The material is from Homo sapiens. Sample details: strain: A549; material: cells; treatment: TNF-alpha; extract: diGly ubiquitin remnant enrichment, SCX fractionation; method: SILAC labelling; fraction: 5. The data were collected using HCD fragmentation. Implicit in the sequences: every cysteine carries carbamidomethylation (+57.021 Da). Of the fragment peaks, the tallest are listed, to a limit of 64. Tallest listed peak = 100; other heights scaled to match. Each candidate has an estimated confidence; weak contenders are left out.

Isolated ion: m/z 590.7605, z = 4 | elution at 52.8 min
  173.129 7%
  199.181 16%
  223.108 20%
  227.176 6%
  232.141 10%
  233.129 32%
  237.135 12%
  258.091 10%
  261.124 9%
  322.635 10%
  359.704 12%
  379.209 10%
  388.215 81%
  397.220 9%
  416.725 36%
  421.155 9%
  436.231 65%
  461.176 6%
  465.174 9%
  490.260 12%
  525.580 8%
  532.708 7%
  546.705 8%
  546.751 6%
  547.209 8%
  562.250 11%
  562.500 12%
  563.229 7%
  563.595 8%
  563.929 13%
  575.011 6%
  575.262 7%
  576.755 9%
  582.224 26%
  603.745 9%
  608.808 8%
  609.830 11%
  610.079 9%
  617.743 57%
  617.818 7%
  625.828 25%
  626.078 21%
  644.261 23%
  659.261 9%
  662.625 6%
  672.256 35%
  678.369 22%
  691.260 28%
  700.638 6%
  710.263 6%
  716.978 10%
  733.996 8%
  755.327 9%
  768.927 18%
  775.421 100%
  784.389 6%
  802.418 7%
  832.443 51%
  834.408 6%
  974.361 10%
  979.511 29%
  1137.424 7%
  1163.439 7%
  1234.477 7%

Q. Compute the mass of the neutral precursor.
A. M = (m/z − 1.00728) × 4 = 2359.013 Da.

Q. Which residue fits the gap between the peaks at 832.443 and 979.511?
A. The spacing of 147.068 matches phenylalanine (F), whose residue mass is 147.068.

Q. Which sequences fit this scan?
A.
#1 PYCNHPCYAAM[Oxidation]FGPKGFGRGG (confidence 0.99)

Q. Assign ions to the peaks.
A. 233.129 a2; 258.091 int. PC; 261.124 b2; 388.215 y8++; 416.725 y9++; 421.155 b3; 465.174 b7++; 490.260 y10++; 546.705 b8++; 547.209 b8++ iso1; 563.229 int. PCYAA; 563.595 y16+++; 563.929 y16+++ iso1; 582.224 b9++; 617.743 b10++; 644.261 a5; 672.256 b5; 678.369 y7; 691.260 b11++; 700.638 y19+++; 710.263 int. PCYAAM[Oxidation]; 775.421 y8; 832.443 y9; 979.511 y10; 1163.439 b9; 1234.477 b10

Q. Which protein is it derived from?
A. Cysteine-rich protein 1 (CRIP1, P50238), residues 50 to 70.